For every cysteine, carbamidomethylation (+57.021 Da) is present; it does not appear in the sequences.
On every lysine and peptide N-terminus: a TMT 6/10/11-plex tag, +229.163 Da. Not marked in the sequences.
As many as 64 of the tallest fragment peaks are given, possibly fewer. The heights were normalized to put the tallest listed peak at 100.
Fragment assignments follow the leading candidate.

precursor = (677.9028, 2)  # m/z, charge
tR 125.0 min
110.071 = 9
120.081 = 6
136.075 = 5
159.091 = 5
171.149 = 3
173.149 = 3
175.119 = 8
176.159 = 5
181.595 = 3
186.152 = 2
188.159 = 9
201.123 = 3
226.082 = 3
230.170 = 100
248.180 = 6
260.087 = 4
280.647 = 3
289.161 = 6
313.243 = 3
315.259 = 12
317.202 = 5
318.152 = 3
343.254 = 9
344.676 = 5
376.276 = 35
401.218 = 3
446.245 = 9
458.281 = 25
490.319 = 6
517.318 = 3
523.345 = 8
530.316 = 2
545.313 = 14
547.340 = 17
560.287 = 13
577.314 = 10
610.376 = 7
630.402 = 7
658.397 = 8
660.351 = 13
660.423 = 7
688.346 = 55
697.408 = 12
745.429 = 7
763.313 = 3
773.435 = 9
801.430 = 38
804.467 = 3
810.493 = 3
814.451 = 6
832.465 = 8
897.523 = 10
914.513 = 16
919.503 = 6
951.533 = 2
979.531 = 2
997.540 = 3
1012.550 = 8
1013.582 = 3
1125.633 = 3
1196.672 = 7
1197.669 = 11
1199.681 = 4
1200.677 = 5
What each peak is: 376.276 [y1], 523.345 [y2], 610.376 [y3], 697.408 [y4], 810.493 [y5], 897.523 [y6], 1012.550 [y7], 343.254 [b1], 458.281 [b2], 545.313 [b3], 658.397 [b4], 745.429 [b5], 832.465 [b6], 979.531 [b7], 814.451 [b6-H2O], 315.259 [a1], 517.318 [a3], 630.402 [a4], 804.467 [a6], 951.533 [a7], 120.081 [imm F], 230.170 [tag ion]
First choice: IDSLSSFK
Certainty: 99%
Other possibilities: none found
Modified residues: only the fixed ones | Elemental formula: C56[13C]8H105N11[15N]2O18 | Precursor mass error: +0.1 ppm | Intensity explained: 47% | Backbone bonds with an ion: 7 of 7 | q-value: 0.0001 | Measured neutral mass: 1353.791 Da | Order not fixed by the main ion series: none

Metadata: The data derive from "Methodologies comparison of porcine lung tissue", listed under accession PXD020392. Origin (species): Sus scrofa domesticus. Peptides were produced with trypsin as the protease. Instrument: Orbitrap Fusion Lumos (fragmentation by HCD).